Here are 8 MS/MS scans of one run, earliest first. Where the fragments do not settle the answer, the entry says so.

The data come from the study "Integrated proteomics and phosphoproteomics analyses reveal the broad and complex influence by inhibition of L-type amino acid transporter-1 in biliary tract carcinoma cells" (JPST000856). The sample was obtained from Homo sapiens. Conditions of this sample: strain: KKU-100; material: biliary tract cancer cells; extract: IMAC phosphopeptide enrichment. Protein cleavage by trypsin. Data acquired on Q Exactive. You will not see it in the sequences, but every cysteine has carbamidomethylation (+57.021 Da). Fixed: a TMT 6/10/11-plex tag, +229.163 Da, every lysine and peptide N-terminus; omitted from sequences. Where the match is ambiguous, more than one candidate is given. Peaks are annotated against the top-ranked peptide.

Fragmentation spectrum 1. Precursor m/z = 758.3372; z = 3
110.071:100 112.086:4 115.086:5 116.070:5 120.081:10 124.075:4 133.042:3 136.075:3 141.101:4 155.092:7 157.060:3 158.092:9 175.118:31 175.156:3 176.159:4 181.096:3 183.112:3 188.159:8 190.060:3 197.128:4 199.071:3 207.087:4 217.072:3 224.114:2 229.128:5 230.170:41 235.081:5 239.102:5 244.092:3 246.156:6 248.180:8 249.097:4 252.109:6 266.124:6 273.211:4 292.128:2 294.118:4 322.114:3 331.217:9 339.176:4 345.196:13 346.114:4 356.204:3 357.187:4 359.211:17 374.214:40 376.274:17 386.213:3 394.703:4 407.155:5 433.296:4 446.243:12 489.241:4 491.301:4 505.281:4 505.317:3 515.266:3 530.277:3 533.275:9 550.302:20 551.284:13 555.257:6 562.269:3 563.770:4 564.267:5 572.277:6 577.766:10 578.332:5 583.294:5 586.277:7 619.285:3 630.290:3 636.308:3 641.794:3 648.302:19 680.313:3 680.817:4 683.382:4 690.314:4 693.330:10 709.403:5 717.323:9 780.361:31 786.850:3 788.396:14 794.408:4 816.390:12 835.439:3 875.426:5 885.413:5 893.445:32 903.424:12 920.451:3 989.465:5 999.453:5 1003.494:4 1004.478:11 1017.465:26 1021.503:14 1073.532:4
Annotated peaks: y1 +R at 175.118 | y2 +A at 246.156 | y3 +Q at 374.214 | y4 +D at 489.241 | y5 +F at 636.308 | y6 +G at 693.330 | y7 +S at 780.361 | y8 +L at 893.445 | y9 +Q at 1021.503 | b1 +E at 359.211 | b2 +S at 446.243 | b3 +S at 533.275 | b4 +N(deam) at 648.302 | y1-NH3 at 158.092 | y2-NH3 at 229.128 | y3-H2O at 356.204 | y3-NH3 at 357.187 | y5-NH3 at 619.285 | y8-H2O at 875.426 | y9-H2O at 1003.494 | y9-NH3 at 1004.478 | b3-H2O at 515.266 | b4-H2O at 630.290 | b5-H3PO4 at 717.323 | b6-H3PO4 at 816.390 | b7-H3PO4 at 903.424 | b8-H3PO4 at 1017.465 | b9-H3PO4^2 at 577.766 | b10-H3PO4^2 at 641.794 | a1 at 331.217 | a3 at 505.281 | NH-CO internal at 224.114 | DQ internal at 244.092 | NH internal at 252.109 | HQ internal at 266.124 | SGF internal at 292.128 | SGFD internal at 407.155 | imm(H) at 110.071 | imm(R-NH3) at 112.086 | imm(F) at 120.081 | whole tag at 230.170
ID: ESSN(deam)S(ph)VSNHQLSGFDQAR
Assignment confidence: 90%
Alternatives: nothing close
Calculated mass: 2271.9960 Da
Cleavages seen: 13 of 17
Protein: HBS1-like protein (HBS1L, Q9Y450)

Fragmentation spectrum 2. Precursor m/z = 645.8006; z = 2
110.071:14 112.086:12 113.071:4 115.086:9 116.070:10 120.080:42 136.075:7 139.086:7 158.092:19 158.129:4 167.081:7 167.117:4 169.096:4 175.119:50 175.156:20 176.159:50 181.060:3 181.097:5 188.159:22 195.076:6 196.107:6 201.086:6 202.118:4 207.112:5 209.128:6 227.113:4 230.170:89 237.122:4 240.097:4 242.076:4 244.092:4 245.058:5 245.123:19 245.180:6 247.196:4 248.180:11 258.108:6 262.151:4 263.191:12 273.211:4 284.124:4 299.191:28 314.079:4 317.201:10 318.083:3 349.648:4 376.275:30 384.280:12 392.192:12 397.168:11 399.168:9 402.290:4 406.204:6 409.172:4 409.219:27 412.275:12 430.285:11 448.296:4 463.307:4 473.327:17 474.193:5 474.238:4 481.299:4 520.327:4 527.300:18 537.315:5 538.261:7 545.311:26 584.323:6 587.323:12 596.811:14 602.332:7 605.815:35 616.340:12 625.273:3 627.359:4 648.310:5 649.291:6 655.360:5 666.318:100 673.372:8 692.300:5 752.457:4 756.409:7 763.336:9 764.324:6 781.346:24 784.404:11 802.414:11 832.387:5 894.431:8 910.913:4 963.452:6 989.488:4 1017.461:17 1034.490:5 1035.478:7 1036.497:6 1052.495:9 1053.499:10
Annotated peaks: y1 +R at 175.119 | y2 +S at 262.151 | y3 +F at 409.219 | y4 +E at 538.261 | y6 +GA at 666.318 | y7 +D at 781.346 | y8 +L at 894.431 | b1 +S(ph) at 397.168 | b3 +LD at 625.273 | y1-NH3 at 158.092 | y2-NH3 at 245.123 | y3-NH3 at 392.192 | y6-H2O at 648.310 | y6-NH3 at 649.291 | y7-H2O at 763.336 | y7-NH3 at 764.324 | b2-H3PO4 at 412.275 | b3-H3PO4 at 527.300 | b4-H3PO4 at 584.323 | b5-H3PO4 at 655.360 | b6-H3PO4 at 784.404 | prec-H3PO4^2 at 596.811 | GAE-H2O internal at 240.097 | DGA internal at 244.092 | GAE internal at 258.108 | imm(R-NH3) at 112.086 | imm(F) at 120.080 | whole tag at 230.170
ID: S(ph)LDGAEFSR
Assignment confidence: 99%
Alternatives: nothing close
Calculated mass: 1289.5856 Da
Cleavages seen: 7 of 8
Protein: Band 4.1-like protein 1 (EPB41L1, Q9H4G0)

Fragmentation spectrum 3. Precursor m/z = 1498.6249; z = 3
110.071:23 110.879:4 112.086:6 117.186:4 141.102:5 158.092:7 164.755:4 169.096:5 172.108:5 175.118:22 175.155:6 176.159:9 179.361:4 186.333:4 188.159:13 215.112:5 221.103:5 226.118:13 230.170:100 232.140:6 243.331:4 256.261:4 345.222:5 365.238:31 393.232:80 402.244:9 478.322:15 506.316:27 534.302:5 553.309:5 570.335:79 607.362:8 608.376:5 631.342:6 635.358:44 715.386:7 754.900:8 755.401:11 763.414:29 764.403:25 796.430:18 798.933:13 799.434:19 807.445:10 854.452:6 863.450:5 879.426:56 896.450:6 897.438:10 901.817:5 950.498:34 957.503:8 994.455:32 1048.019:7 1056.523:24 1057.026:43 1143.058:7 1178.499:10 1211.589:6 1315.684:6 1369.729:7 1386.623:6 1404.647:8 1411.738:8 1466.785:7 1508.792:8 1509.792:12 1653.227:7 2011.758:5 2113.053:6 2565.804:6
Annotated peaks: y1 +R at 175.118 | y2 +G at 232.140 | y3 +L at 345.222 | y4 +G at 402.244 | y6 +PA at 570.335 | y8 +PE at 796.430 | y10 +PG at 950.498 | y16^2 at 763.414 | y17^2 +A at 798.933 | y18^2 +E at 863.450 | y22^2 at 1056.523 | b1 +Y at 393.232 | b2 +L at 506.316 | b3 +E at 635.358 | b4 +E at 764.403 | b5 +D at 879.426 | b6 +N(deam) at 994.455 | y1-NH3 at 158.092 | y2-NH3 at 215.112 | y6-NH3 at 553.309 | y15-NH3 at 1411.738 | y16-NH3 at 1508.792 | y16-NH3^2 at 754.900 | y18-H2O^2 at 854.452 | y22-NH3^2 at 1048.019 | b8-H3PO4 at 1178.499 | a1 at 365.238 | a2 at 478.322 | a3 at 607.362 | AP-CO internal at 141.102 | AP internal at 169.096 | PAG internal at 226.118 | imm(H) at 110.071 | imm(R-NH3) at 112.086 | whole tag at 230.170 | y16-NH3^2 iso1 at 755.401 | y17^2 iso1 at 799.434 | y22^2 iso1 at 1057.026 | y16-NH3 iso1 at 1509.792
ID: YLEEDN(deam)S(ph)DES(ph)DAEGEHGDGAEEEAPPAGPRPGPEPAGLGR
Assignment confidence: 90%
Alternatives: nothing close
Calculated mass: 4492.8333 Da
Cleavages seen: 17 of 39
Protein: Protein unc-93 homolog B1 (UNC93B1, Q9H1C4)

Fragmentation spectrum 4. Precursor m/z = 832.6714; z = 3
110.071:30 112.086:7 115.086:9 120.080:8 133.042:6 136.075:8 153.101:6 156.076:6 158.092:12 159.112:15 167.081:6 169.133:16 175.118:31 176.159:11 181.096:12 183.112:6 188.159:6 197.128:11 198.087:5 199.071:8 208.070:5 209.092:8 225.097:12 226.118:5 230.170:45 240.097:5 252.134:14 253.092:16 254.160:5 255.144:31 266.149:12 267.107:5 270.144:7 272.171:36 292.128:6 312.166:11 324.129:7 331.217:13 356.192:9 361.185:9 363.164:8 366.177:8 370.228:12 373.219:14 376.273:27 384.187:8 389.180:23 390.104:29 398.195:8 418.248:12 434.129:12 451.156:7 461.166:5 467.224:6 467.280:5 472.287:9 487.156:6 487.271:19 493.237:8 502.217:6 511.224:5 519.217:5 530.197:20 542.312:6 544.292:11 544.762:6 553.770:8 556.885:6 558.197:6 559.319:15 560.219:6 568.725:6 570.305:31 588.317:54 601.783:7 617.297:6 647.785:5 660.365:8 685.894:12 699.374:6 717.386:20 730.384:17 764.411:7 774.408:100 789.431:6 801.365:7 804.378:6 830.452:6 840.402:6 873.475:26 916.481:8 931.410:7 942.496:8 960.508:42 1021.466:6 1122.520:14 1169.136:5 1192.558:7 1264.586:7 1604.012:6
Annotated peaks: y1 +R at 175.118 | y2 +P at 272.171 | y3 +T at 373.219 | y4 +V at 472.287 | y5 +S at 559.319 | y6 +T at 660.365 | y7 +G at 717.386 | y8 +G at 774.408 | y9 +V at 873.475 | y10 +S at 960.508 | b1 +T at 331.217 | b2 +S at 418.248 | y1-NH3 at 158.092 | y2-H2O at 254.160 | y2-NH3 at 255.144 | y3-NH3 at 356.192 | y7-H2O at 699.374 | y10-H2O at 942.496 | b3-H3PO4 at 487.271 | b4-H3PO4 at 588.317 | imm(R-NH3) at 112.086 | imm(C(cam)) at 133.042 | whole tag at 230.170
ID: TSS(ph)TCS(ph)NES(ph)LSVGGTSVTPR
Assignment confidence: 70%
Alternatives: TSST(ph)CS(ph)NES(ph)LSVGGTSVTPR (20%)
The doubt is over which residue is modified.
Protein: TBC1 domain family member 4 (TBC1D4, O60343)

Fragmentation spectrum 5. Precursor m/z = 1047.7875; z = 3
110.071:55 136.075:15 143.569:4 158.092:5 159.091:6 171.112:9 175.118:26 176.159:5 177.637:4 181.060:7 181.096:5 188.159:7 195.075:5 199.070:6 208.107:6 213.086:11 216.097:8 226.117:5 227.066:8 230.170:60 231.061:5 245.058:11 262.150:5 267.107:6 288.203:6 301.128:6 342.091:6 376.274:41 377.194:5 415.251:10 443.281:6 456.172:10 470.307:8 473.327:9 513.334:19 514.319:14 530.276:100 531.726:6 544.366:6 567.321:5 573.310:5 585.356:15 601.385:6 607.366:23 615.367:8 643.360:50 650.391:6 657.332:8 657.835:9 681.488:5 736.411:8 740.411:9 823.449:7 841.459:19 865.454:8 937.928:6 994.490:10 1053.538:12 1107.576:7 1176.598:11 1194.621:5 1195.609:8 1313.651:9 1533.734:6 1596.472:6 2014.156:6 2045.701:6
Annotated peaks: y1 +R at 175.118 | y2 +L at 288.203 | b2 +GQ at 415.251 | b3 +D at 530.276 | b4 +L at 643.360 | b5 +P at 740.411 | b6 +T at 841.459 | b8 +PD at 1053.538 | y1-NH3 at 158.092 | y4-H3PO4 at 470.307 | y5-H3PO4 at 607.366 | y6-H3PO4 at 736.411 | y7-H3PO4 at 865.454 | y8-H3PO4 at 994.490 | y9-H3PO4 at 1107.576 | b6-H2O at 823.449 | a4 at 615.367 | PD internal at 213.086 | EH internal at 267.107 | PDQD internal at 456.172 | imm(H) at 110.071 | imm(Y) at 136.075 | whole tag at 230.170
ID: GQDLPTPDQDNGY(ph)HSLEEEHS(ph)LLR selected as M+2
Assignment confidence: 80%
Alternatives: GQDLPTPDQDNGYHS(ph)LEEEHS(ph)LLR selected as M+2 (15%)
The doubt is over which residue is modified.
Protein: Protein phosphatase 1 regulatory subunit 15B (PPP1R15B, Q5SWA1)

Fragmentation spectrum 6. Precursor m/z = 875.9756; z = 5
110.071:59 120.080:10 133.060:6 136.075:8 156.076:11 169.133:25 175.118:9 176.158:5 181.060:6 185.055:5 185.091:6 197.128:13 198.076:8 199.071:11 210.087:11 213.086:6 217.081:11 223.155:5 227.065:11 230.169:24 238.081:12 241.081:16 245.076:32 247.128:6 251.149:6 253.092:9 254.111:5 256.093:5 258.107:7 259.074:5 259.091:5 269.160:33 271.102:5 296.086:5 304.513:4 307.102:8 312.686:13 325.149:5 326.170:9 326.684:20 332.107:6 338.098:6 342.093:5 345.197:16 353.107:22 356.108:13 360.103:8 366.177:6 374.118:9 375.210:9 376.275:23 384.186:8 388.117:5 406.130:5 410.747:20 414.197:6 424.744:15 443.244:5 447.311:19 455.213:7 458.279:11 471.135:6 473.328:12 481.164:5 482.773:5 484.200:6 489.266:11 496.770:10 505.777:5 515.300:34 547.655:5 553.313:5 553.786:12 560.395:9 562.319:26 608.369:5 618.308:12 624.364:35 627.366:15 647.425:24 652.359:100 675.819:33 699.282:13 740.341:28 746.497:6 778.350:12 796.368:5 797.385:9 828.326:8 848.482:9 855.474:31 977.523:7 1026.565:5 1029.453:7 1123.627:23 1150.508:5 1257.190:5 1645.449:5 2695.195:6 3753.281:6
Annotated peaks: y2 +HI at 269.160 | y3 +D at 384.186 | y7 at 1026.565 | y8 +P at 1123.627 | y8^2 at 562.319 | y16^2 at 1029.453 | b1 +D at 345.197 | b2 +L at 458.279 | b3 +G at 515.300 | b4 +H at 652.359 | b4^2 at 326.684 | b5^2 +P at 375.210 | b6 +V at 848.482 | b6^2 at 424.744 | b7 +E at 977.523 | b7^2 at 489.266 | b8^2 +E at 553.786 | b9^2 +E at 618.308 | b10^2 +D at 675.819 | b11^2 +E at 740.341 | y2-H2O at 251.149 | y3-H2O at 366.177 | y8-H2O^2 at 553.313 | a4 at 624.364 | PVE internal at 326.170 | DES internal at 332.107 | DED-H2O internal at 342.093 | EED-H2O internal at 356.108 | DED internal at 360.103 | EED internal at 374.118 | PVEE internal at 455.213 | DPGK internal at 627.366 | PVEEED internal at 699.282 | PGKDLD internal at 855.474 | imm(H) at 110.071 | whole tag at 230.169
ID: DLGHPVEEEDELES(ph)GDQEDEDDESEDPGKDLDHI selected as M+1
Assignment confidence: 75%
Alternatives: DLGHPVEEEDELESGDQEDEDDES(ph)EDPGKDLDHI selected as M+1 (10%); anything else (15%)
The doubt is over which residue is modified.
Protein: General vesicular transport factor p115 (USO1, O60763)

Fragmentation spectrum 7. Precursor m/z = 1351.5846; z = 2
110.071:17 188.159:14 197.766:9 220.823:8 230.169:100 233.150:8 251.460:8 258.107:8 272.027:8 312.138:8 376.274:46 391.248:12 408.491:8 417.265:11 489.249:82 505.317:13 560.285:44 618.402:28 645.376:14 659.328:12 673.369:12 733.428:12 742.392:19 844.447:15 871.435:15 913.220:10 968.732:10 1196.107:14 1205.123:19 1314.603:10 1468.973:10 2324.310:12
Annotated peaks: y1 +K at 376.274 | y2 +E at 505.317 | y3 +L at 618.402 | y4 +D at 733.428 | b3 +GSD at 489.249 | b4 +A at 560.285 | b5 +L at 673.369 | b6-H3PO4 at 742.392 | b7-H3PO4 at 871.435 | a5 at 645.376 | imm(H) at 110.071 | whole tag at 230.169
ID: GSDALS(ph)ETS(ph)SVS(ph)HIEDLEK
Assignment confidence: 20%
Alternatives: GSDALS(ph)ETSS(ph)VS(ph)HIEDLEK (15%); GSDALS(ph)ETS(ph)S(ph)VSHIEDLEK (15%); GSDALS(ph)ET(ph)SSVS(ph)HIEDLEK (10%); anything else (40%)
The doubt is over which residue is modified.

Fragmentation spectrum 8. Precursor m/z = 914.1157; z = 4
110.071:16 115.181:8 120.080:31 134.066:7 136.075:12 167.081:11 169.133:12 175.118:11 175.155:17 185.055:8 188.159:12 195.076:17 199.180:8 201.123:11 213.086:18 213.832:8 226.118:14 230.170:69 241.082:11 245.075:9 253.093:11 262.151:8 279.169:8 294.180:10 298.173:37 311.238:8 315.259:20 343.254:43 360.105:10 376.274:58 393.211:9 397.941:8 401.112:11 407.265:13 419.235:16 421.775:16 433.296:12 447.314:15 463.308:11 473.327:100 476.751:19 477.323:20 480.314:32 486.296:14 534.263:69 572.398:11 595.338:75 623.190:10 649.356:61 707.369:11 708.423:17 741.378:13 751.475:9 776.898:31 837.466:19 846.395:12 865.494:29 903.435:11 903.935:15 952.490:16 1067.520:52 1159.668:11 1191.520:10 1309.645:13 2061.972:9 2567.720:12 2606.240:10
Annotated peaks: y1 +K at 376.274 | y2 +P at 473.327 | y3 +V at 572.398 | y6^2 +GGR at 421.775 | y7^2 +E at 486.296 | b1 +I at 343.254 | b2 +H at 480.314 | b3 +D at 595.338 | b3^2 at 298.173 | b4 +L at 708.423 | b5 +E at 837.466 | b5^2 at 419.235 | b6 +D at 952.490 | b6^2 at 476.751 | b7 +D at 1067.520 | b7^2 at 534.263 | b9 +LE at 1309.645 | y11-H3PO4^2 at 649.356 | a1 at 315.259 | ED internal at 245.075 | HD internal at 253.093 | EDD internal at 360.105 | imm(H) at 110.071 | whole tag at 230.170
ID: IHDLEDDLEM(ox)S(ph)S(ph)DAS(ph)DAS(ph)GEEGGRVPK
Assignment confidence: 95%
Alternatives: nothing close
Calculated mass: 3652.4373 Da
Cleavages seen: 13 of 26
Protein: General transcription factor IIF subunit 1 (GTF2F1, P35269)